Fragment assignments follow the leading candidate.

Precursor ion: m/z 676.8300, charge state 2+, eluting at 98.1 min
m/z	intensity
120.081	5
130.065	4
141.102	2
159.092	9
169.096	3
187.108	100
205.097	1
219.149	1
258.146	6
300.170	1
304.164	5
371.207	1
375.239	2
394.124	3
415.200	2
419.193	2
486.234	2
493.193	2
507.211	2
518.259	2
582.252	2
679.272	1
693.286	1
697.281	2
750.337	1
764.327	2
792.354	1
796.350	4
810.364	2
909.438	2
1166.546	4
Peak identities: y2 (187.108), y3 (258.146), b3 (304.164), b5 (518.259), b7 (796.350), b8 (909.438), b10 (1166.546), y2-H2O (169.096), internal GF (205.097), internal IW (300.170), internal IWA (371.207), internal DYD (394.124), internal DIW (415.200), internal GFVD (419.193), internal DIWA (486.234), internal VDYD (493.193), internal DYDI (507.211), immonium F (120.081), immonium W (159.092)
Assignment: VGFVDYDIWAPA
Confidence: 99%
Other contenders: none close
Monoisotopic mass: 1351.6449 Da | Mass error: +0.4 ppm | Cleavages seen: 6 of 11 | Protein match: Amidase domain-containing protein (SMACR_07005, A0A8S8ZT19) | Observed mass: 1351.645 Da | Peptide ends: one end was not made by the enzyme

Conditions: The sample is from Sordaria macrospora. Conditions of this sample: strain: R19027 (wild type); genotype: wild type; genome: PRJNA391581; material: mycelium; time: 7 days; medium: BMM liquid medium; method: trypsin digestion, pH 8. The peptides result from digestion with trypsin.